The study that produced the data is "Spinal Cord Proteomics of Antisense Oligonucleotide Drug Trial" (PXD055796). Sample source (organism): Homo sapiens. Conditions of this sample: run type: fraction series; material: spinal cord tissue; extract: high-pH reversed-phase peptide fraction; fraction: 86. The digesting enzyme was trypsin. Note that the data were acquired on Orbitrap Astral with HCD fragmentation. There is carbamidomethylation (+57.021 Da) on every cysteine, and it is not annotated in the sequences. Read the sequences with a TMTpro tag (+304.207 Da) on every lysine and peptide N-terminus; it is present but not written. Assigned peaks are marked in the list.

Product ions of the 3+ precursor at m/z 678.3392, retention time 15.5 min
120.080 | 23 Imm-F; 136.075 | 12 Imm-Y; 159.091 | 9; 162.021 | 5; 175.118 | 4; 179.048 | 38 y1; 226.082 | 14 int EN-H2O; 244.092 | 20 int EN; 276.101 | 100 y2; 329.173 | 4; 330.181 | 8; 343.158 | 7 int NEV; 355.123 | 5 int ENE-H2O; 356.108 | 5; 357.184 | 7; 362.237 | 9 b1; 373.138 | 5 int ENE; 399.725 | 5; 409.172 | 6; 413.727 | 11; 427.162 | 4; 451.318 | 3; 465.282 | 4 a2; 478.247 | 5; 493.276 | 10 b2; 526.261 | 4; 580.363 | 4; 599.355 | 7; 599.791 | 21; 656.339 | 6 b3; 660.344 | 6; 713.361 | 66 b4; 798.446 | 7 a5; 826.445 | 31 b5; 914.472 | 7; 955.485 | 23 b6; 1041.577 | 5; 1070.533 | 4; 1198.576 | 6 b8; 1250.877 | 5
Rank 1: GMYGIENEVFLSLPC
ID confidence: 99%
Runners-up: none found
Modifications: only the fixed ones; Precursor mass error: -0.6 ppm; Share of listed intensity explained: 74%; Bonds covered: 9 of 14; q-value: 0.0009; Specificity: one end was not made by the enzyme